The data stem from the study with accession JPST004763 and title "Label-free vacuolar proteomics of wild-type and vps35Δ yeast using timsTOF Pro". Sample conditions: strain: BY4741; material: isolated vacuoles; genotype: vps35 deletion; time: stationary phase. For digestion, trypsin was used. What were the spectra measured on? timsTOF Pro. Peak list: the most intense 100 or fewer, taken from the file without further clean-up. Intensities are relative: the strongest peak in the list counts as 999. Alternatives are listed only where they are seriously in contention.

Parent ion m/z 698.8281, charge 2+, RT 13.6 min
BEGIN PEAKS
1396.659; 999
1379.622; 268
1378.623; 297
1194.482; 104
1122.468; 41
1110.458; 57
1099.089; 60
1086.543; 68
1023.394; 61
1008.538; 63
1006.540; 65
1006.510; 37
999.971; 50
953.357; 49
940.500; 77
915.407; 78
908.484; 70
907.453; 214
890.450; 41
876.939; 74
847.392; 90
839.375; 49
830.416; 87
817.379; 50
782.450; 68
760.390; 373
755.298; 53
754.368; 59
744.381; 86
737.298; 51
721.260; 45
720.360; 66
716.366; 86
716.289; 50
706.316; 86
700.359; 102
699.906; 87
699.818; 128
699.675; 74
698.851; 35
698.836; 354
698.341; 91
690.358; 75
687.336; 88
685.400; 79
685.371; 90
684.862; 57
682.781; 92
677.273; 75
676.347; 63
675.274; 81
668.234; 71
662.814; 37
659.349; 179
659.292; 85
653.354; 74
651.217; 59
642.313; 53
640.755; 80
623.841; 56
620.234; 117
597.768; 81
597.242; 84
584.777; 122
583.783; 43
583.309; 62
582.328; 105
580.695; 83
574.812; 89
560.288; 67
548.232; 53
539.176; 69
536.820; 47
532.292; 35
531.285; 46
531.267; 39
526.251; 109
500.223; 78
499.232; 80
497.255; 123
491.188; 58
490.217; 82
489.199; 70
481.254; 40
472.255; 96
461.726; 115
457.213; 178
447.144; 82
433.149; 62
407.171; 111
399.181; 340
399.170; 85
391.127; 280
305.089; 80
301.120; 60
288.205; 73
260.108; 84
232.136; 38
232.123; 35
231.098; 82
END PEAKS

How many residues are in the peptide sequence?
The peptide has 11 residues.

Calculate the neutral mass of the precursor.
Mass (neutral) 1395.642 Da, computed as (m/z − 1.00728) × 2.

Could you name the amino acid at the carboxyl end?
The residue is arginine (R).

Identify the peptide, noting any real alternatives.
TEC[Carbamidomethyl]VFTQQDLR
Estimated confidence: 0.99
Runners-up: nothing close

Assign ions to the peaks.
y6 (760.390), b3 (391.127), y7 (907.453), y5 (659.349), b2 (231.098), y2 (288.205), y8 (1006.540), y5-NH3 (642.313), y4 (531.285), y9++ (583.783), y7-NH3 (890.450)